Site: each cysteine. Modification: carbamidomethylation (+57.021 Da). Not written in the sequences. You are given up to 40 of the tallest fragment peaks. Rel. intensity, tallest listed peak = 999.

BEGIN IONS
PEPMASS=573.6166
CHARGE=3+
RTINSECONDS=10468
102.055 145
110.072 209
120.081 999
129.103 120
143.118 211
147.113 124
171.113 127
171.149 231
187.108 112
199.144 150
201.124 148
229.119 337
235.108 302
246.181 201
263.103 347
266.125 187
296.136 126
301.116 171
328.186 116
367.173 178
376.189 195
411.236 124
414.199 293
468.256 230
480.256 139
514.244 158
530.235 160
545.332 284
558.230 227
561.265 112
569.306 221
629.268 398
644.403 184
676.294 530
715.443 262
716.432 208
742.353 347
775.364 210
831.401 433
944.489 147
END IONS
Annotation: 411.236 [y4], 468.256 [y5], 569.306 [y6], 831.401 [y8], 944.489 [y9], 263.103 [b2], 376.189 [b3], 561.265 [b5], 676.294 [b6], 775.364 [b7], 235.108 [a2], 143.118 [internal-LG-CO], 171.113 [internal-LG], 201.124 [internal-DL-CO], 229.119 [internal-DL], 266.125 [internal-GHA], 296.136 [internal-TGH], 301.116 [internal-GQD], 328.186 [internal-DVI], 367.173 [internal-TGHA], 414.199 [internal-DLGQ], 110.072 [imm(H)], 120.081 [imm(F)]
Match: FDLGQDVIDFTGHALA, almost certain
Chemical formula: C78H115N19O25; Share of listed intensity explained: 63%; Bonds covered: 9 of 15; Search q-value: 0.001; Observed mass: 1717.828 Da; Peptide ends: one end was not made by the enzyme; Residues the ladder does not order: F1-D2, G4-Q5, D9-F10, H13-A16

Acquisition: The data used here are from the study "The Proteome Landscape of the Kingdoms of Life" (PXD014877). Sample conditions: organism: Gallus gallus; fraction: high-pH fraction 7. The digesting enzyme was trypsin. The peptide ions were fragmented by HCD; the mass spectrometer was Q Exactive.